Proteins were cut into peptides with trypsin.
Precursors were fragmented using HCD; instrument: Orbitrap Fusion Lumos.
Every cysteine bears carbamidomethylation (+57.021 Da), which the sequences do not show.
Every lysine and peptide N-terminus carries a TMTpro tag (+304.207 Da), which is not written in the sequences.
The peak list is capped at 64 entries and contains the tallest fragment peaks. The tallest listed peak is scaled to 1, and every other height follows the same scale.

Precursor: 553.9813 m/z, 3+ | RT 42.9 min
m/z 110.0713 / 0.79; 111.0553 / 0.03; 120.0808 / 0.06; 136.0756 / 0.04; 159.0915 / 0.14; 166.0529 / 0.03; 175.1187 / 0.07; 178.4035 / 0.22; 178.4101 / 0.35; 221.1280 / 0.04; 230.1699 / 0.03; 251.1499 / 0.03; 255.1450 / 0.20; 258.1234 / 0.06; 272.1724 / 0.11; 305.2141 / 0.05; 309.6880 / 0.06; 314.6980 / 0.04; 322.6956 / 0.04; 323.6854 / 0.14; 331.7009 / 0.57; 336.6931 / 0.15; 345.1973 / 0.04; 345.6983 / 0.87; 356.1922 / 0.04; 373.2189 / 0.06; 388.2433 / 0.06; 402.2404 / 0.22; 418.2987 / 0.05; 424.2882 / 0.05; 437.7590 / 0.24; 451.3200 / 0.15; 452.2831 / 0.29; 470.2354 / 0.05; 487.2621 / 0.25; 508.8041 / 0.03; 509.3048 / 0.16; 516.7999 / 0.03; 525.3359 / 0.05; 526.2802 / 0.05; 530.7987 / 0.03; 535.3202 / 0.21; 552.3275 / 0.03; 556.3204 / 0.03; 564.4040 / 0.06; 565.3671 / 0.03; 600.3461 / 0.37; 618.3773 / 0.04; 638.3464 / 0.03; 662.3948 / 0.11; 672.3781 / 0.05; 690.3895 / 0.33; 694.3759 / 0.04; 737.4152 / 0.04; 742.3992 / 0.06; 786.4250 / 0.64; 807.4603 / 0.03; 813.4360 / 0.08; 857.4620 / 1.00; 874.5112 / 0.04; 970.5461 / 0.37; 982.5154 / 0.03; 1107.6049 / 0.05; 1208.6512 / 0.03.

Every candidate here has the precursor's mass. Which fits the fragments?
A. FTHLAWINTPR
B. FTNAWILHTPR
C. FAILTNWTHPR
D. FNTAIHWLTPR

Answer: A

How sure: almost certain, 99%
Annotation: 175.1187 (y1+) | 272.1724 (y2+) | 373.2189 (y3+) | 487.2621 (y4+) | 600.3461 (y5+) | 786.4250 (y6+) | 857.4620 (y7+) | 970.5461 (y8+) | 1107.6049 (y9+) | 1208.6512 (y10+) | 452.2831 (b1+) | 690.3895 (b3+) | 345.6983 (b3++) | 402.2404 (b4++) | 874.5112 (b5+) | 437.7590 (b5++) | 530.7987 (b6++) | 255.1450 (y2-NH3+) | 356.1922 (y3-NH3+) | 470.2354 (y4-NH3+) | 535.3202 (b2-H2O+) | 672.3781 (b3-H2O+) | 336.6931 (b3-H2O++) | 424.2882 (a1+) | 525.3359 (a2+) | 662.3948 (a3+) | 251.1499 (internal-HL) | 258.1234 (internal-AW) | 110.0713 (immonium H) | 120.0808 (immonium F) | 159.0915 (immonium W) | 305.2141 (cleaved tag)